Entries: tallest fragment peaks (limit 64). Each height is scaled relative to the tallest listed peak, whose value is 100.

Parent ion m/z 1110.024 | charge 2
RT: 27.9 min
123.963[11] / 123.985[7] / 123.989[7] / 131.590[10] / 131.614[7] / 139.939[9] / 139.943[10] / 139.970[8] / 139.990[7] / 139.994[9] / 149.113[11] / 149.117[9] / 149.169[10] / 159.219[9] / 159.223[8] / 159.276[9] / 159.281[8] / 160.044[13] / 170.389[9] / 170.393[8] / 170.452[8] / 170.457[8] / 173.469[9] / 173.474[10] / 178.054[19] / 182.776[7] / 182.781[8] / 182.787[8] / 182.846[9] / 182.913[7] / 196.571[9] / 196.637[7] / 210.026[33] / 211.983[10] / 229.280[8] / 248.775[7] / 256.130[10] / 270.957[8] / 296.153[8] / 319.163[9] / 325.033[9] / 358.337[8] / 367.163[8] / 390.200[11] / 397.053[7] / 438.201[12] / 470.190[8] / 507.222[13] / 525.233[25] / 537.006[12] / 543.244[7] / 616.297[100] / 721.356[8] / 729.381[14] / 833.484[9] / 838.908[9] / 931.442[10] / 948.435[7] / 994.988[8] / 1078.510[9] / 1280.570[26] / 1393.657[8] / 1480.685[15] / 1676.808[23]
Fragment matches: y3 = 319.163, y4 = 390.200, y6 = 616.297, y7 = 729.381, y9 = 931.442, y10 = 1078.510, y12 = 1280.570, y13 = 1393.657, y14 = 1480.685, y16 = 1676.808, y16++ = 838.908, y20++ = 994.988, b6 = 543.244, b4-H2O = 367.163, b5-H2O = 438.201, b6-H2O = 525.233, b8-H2O = 721.356, internal TGP = 256.130, internal PEAGD = 470.190
Assignment: ETGPASPVSISDFSDIPEAGDK, very strong
Modifications: none | Formula: C95H147N23O38 | Monoisotopic mass: 2218.0277 Da | Bonds covered: 11 of 21 | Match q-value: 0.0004 | Protein match: Translation initiation factor IF-2 (infB, Q1Q1G5) | Taxon: Kuenenia stuttgartiensis | Stretches of unproven order: E1-T2, G3-S6, P7-V8, S11-D12, S14-D15, P17-E18, G20-K22

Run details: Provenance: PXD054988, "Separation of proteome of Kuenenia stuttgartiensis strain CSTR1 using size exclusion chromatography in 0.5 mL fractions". Organism: Candidatus Kuenenia stuttgartensis. Recorded for this sample: run type: fraction series; strain: CSTR1; material: cell extract; extract: size exclusion fraction F18 (0.5 mL); fraction: F18. Proteins were digested with trypsin. Instrument: Orbitrap Fusion; fragmentation: HCD.